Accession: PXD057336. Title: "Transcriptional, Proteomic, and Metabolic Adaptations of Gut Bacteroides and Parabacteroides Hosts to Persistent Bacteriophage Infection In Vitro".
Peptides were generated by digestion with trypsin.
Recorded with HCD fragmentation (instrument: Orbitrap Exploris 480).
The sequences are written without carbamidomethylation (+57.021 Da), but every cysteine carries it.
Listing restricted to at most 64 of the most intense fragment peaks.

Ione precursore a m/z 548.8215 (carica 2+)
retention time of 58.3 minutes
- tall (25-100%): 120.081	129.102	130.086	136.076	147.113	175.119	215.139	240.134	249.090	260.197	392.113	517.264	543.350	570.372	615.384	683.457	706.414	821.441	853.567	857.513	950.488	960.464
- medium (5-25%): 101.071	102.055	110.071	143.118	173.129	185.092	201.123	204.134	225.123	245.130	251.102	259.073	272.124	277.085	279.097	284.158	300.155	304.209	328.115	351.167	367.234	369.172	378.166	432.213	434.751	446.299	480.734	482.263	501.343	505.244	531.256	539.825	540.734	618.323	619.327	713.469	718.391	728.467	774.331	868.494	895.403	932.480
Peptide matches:
1. (pyro)-QKELNLQIK [99%]
Calculated monoisotopic mass: 1095.6288 Da
Intensity explained: 29%
Bonds covered: 6 of 8
Observed mass: 1095.628 Da
Marked peaks: 101.071 -> immonium Q | 102.055 -> immonium E | 129.102 -> y1-H2O | 130.086 -> y1-NH3 | 147.113 -> y1 | 240.134 -> b2 | 260.197 -> y2 | 351.167 -> b3-H2O | 369.172 -> b3 | 482.263 -> b4 | 501.343 -> y4 | 539.825 -> prec-H2O^2+ | 615.384 -> y5 | 728.467 -> y6 | 857.513 -> y7
Likely interfering peptide: M(ox)EDYPSVLK/2 at m/z 549.26, with 277.085 -> b2 | 392.113 -> b3 | 446.299 -> y4 | 543.350 -> y5 | 706.414 -> y6 | 821.441 -> y7 | 950.488 -> y8